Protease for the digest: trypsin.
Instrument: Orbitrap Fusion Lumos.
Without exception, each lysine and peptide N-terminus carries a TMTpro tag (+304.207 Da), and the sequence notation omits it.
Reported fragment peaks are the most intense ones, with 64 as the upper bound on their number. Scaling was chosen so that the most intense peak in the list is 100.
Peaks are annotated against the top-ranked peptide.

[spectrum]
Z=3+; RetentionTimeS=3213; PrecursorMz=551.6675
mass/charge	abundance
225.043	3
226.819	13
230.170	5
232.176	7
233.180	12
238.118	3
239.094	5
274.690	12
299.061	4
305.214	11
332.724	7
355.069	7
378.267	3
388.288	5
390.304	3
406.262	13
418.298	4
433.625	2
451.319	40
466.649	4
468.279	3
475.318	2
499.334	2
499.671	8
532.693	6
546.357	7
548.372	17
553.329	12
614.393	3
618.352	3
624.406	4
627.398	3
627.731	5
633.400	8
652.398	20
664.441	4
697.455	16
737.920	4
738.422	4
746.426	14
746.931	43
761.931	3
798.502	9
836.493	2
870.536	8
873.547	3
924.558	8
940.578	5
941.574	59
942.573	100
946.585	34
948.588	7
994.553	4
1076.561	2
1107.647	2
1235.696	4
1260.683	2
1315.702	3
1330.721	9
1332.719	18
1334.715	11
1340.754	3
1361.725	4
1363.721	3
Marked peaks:
y(3) 664.44
y(3)++ 332.72
y(5) 836.49
y(7) 994.55
y(8) 1107.65
y(10) 1235.70
y(10)++ 618.35
b(1) 418.30
b(2) 475.32
b(3) 546.36
a(1) 390.30
intact tag 305.21
Putative IDs: {"LGALSAGDKGR": "highly likely, 90%"}
Mods: only the fixed ones
Elemental formula: C59[13C]14H127N17[15N]4O21
Mass error: -3.6 ppm
Explained intensity: 8%
Bond coverage: 6 of 10
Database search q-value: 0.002
Order taken from the database: S5-A6, G7-D8, K9-R11